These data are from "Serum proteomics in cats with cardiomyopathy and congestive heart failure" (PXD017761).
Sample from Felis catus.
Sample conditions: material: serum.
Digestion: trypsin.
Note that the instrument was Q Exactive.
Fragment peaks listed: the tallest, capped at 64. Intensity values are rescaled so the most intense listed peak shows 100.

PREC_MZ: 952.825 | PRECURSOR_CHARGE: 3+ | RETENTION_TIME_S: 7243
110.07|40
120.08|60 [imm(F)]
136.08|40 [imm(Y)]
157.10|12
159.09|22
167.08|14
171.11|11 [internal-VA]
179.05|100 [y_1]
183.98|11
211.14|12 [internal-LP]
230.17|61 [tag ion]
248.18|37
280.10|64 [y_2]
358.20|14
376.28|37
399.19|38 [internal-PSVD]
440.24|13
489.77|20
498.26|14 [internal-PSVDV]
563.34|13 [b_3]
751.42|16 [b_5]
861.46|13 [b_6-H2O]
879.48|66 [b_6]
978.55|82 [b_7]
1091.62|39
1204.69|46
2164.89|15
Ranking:
  [+229.1629]-YVATSQVLLPSVDVLQGSDDFLTC[+57.0215] (90%)
Matched intensity: 65%
Backbone bonds with an ion: 6 of 23
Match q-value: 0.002
Source protein: Ig-like domain-containing protein (A0ABI7Y275)
Organism: Felis catus
Cleavage: one end was not made by the enzyme
Residues the ladder does not order: Y1-A3, T4-S5, L8-L22